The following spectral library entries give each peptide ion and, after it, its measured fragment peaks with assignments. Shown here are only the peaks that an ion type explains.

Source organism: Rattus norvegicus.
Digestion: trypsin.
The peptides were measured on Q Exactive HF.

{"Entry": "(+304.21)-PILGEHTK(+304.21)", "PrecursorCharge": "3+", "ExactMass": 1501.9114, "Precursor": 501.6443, "x": [110.07,552.37,814.50,515.35,451.32,685.46,689.43,628.44,1502.92,671.42,305.21,487.36,875.49,786.50,951.56,988.57,857.48,1052.60,923.57,239.11,534.36,600.44,221.10,267.11,933.55,818.47,970.56,438.25,400.73,485.79,324.13,1101.66,187.07,249.10,800.46,437.21,374.27,306.12], "relInt": [100,71,67,52,37,36,30,27,24,22,22,20,19,17,16,14,10,8,7,6,5,4,4,4,3,3,3,3,3,3,3,2,2,2,2,2,2,1], "label": ["H immonium","y2","b5","b2","y1","b4","y3","b3","p","y3-H2O","whole tag","a2","y5","a5","b6","y6","y5-H2O","b7","a6","int. HT","y2-H2O","a3","int. HT-H2O","int. EH","b6-H2O","y4","y6-H2O","y5^2","y4-H2O^2","y6-H2O^2","int. GEH","y7","int. GE","int. EH-H2O","y4-H2O","int. LGEH","a1","int. GEH-H2O"]}
Certainty: very high, 99%

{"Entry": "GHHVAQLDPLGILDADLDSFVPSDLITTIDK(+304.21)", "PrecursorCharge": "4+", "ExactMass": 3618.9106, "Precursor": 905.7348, "x": [566.35,451.32,1125.58,858.42,1238.67,679.43,2214.12,881.53,300.12,1652.84,780.48,413.20,120.08,2097.04,1068.56,2115.05,1351.75,1406.81,526.29,1466.78,1967.98,743.39,1537.81,1949.97,1880.95,2196.11,415.18,431.21,1210.67,282.11,955.48,1765.92,305.21,229.12,187.14,609.36,994.61,630.31,185.09,201.12,502.25,110.07,840.41,332.15,627.34,268.17,157.10,215.14,381.25,2186.12,2626.31], "relInt": [100,58,47,43,40,32,31,31,26,23,22,21,20,18,17,15,15,12,12,11,11,10,10,8,8,7,7,7,7,7,6,6,6,6,6,6,5,5,5,4,4,4,4,4,4,4,3,3,3,3,3], "label": ["y2","y1","b11","b8","b12","y3","b21","y5","int. PSD","b16","y4","b4-H2O","F immonium","b20-H2O","b10","b20","b13","y10","int. PSDLI","b14","b19","b7","b15","b19-H2O","b18","b21-H2O","int. LDAD","b4","a12","int. PSD-H2O","b9","b17","whole tag","int. LD","int. IT-CO","int. PLGILD","y6","b6","int. PS","int. LD-CO","b5","H immonium","b8-H2O","b3","int. PSDLIT","int. PLG","int. PS-CO","int. IT","int. PLGI","a21","b25"]}
Certainty: very high, 99%